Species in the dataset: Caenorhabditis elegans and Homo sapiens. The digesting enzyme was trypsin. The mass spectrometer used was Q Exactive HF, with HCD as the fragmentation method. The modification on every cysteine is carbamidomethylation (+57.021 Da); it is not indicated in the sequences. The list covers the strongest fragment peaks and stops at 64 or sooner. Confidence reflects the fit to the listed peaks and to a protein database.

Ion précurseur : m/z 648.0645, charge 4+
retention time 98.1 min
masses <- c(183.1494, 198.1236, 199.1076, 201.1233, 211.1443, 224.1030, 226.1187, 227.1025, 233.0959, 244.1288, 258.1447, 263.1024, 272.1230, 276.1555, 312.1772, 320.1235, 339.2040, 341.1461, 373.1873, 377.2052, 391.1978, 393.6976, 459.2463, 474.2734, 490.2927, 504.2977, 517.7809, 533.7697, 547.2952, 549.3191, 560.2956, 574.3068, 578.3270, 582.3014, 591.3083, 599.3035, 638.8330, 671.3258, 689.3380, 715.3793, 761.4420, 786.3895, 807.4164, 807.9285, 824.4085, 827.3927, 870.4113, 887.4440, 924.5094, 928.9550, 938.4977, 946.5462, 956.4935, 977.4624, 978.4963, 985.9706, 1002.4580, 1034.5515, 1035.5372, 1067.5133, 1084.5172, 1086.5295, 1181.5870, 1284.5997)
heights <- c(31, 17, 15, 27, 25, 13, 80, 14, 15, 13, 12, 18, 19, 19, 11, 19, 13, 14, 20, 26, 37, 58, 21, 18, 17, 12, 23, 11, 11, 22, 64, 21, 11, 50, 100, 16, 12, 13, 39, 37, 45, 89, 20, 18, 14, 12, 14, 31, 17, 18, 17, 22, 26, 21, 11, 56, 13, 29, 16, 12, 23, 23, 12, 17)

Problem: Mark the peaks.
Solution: 312.1772: y2, 459.2463: y3, 560.2956: y4, 689.3380: y5, 786.3895: y6, 393.6976: y6(2+), 887.4440: y7, 1002.4580: y8, 807.4164: y13(2+), 928.9550: y15(2+), 985.9706: y16(2+), 263.1024: b2, 320.1235: b3, 671.3258: y5-H2O, 870.4113: y7-NH3, 1084.5172: y9-NH3, 977.4624: y16-NH3(2+), 226.1187: int(GVS-H2O), 244.1288: int(GVS), 272.1230: int(N[Deamidated]GV)

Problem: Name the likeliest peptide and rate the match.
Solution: FN[Deamidated]GVSINNEQRVEVDTPETFHR, probability 0.95

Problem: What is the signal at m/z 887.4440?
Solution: The ion observed at m/z 887.4440 is y7. It represents the last 7 residues (TPETFHR), charge 1+.

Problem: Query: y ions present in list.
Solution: y2, y3, y4, y5, y6, y7, y8, y13, y15 and y16.